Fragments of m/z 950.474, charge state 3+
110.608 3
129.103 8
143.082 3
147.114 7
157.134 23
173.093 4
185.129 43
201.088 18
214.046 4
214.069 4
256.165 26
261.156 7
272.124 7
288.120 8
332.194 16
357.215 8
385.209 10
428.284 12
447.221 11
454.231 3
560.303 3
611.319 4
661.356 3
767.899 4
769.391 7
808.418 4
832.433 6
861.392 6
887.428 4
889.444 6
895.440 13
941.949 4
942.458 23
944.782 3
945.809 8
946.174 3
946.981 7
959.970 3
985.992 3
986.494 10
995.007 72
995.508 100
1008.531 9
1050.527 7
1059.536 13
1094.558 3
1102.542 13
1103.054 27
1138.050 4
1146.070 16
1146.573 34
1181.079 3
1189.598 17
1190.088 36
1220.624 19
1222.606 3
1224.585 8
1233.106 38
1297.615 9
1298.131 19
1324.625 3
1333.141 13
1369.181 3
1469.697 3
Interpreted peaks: [(147.114, "y1"), (261.156, "y2"), (332.194, "y3"), (447.221, "y4"), (560.303, "y5"), (661.356, "y6"), (808.418, "y7"), (895.440, "y8"), (1008.531, "y9"), (1220.624, "y11"), (767.899, "y14++"), (995.007, "y18++"), (1102.542, "y20++"), (1146.070, "y21++"), (1189.598, "y22++"), (1233.106, "y23++"), (1297.615, "y24++"), (1333.141, "y25++"), (185.129, "b2"), (256.165, "b3"), (385.209, "b4"), (861.392, "b9"), (129.103, "y1-H2O"), (887.428, "y16-NH3++"), (985.992, "y18-H2O++"), (986.494, "y18-NH3++"), (1050.527, "y19-NH3++"), (1181.079, "y22-NH3++"), (1224.585, "y23-NH3++"), (1324.625, "y25-NH3++"), (454.231, "b5-H2O"), (157.134, "a2"), (357.215, "a4"), (944.782, "prec-NH3+++"), (143.082, "int. AA"), (173.093, "int. AE-CO"), (201.088, "int. AE"), (272.124, "int. AAE"), (288.120, "int. AES"), (995.508, "y18++ isotope"), (1146.573, "y21++ isotope")]
Best candidate: LAAESSSSQPTQQRSAPDISFTIDANK
Confidence: 99%
Calculated mass: 2848.3839 Da
Share of listed intensity explained: 75%
Cleavages seen: 18 of 26
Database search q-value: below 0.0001
Protein match: Dystrobrevin alpha (Dtna, Q9D2N4)
Position in protein: 441-467
Neutral mass: 2848.400 Da

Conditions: The sample comes from Mus musculus. Enzymatic digestion was performed using trypsin. Note that the data were acquired on Q Exactive HF with HCD fragmentation.